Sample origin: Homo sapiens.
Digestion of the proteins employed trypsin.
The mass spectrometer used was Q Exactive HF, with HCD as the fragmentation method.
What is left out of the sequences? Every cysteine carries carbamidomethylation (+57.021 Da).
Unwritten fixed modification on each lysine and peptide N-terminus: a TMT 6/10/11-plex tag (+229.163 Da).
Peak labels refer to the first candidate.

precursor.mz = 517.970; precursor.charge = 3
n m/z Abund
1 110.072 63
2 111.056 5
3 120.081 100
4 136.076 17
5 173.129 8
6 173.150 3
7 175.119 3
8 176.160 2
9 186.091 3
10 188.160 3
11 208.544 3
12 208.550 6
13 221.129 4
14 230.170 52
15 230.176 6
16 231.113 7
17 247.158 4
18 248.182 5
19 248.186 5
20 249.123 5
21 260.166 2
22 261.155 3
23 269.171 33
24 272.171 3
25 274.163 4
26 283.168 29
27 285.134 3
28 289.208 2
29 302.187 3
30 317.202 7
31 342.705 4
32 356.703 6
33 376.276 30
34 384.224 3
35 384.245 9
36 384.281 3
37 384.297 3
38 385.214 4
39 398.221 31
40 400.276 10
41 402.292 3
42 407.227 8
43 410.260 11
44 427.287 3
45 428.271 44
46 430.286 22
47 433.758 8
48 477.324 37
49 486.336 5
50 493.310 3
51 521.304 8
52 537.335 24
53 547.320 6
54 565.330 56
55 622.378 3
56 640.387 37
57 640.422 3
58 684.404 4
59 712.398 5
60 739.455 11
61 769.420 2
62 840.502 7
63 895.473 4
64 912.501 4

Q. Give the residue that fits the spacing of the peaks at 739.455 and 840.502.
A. Difference 101.047, in line with threonine (T) (residue mass 101.048).

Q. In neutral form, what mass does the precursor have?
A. By the relation M = (m/z − 1.00728) × 3, M is 1550.888 Da.

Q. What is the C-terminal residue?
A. K, lysine.

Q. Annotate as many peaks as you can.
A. {"376.276": "y1+ +K", "477.324": "y2+ +T", "640.387": "y3+ +Y", "739.455": "y4+ +V", "840.502": "y5+ +T", "428.271": "b2+ +PT", "565.330": "b3+ +H", "283.168": "b3++", "712.398": "b4+ +F", "356.703": "b4++", "407.227": "b5++ +T", "622.378": "y3-H2O+", "410.260": "b2-H2O+", "547.320": "b3-H2O+", "274.163": "b3-H2O++", "398.221": "b5-H2O++", "400.276": "a2+", "537.335": "a3+", "684.404": "a4+", "221.129": "internal-FT-CO", "231.113": "internal-FT-H2O", "249.123": "internal-FT", "285.134": "internal-HF", "110.072": "immonium H", "120.081": "immonium F", "136.076": "immonium Y", "230.170": "cleaved tag"}

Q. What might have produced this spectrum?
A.
1. PTHFTVYTK (confidence 99%)